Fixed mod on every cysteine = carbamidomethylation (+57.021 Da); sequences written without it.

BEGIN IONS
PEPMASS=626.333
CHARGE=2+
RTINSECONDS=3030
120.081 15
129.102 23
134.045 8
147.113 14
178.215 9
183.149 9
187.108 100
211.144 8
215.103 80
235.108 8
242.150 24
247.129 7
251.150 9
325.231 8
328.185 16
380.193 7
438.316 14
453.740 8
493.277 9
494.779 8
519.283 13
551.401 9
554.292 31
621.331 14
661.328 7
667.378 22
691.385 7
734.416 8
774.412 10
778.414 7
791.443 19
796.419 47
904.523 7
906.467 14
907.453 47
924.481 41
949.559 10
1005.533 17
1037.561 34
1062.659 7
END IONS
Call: DVIQELHLGLD (near certain, 99%)
Mods: none
Bond coverage: 7 of 10
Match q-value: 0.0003
Observed mass: 1250.651 Da
Specificity: one end was not made by the enzyme
Residues whose order the peaks leave open: D1-V2, H7-G9
Fragment annotation:
ion	m/z
y1+	134.045
a2+	187.108
b2+	215.103
internal IQ	242.150
y2+	247.129
internal LH	251.150
b3+	328.185
internal ELH	380.193
y8-H2O++	453.740
internal ELHL	493.277
y9++	519.283
y5+	554.292
y6+	667.378
y7-H2O+	778.414
y7+	796.419
y8-H2O+	906.467
y8-NH3+	907.453
y8+	924.481
b9+	1005.533
y9+	1037.561

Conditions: Recorded for this sample: run type: standard; material: synthetic tryptic peptide pool. The fragmentation method was HCD, and the measurements were made on Orbitrap Fusion ETD. Origin: chemical peptide synthesis.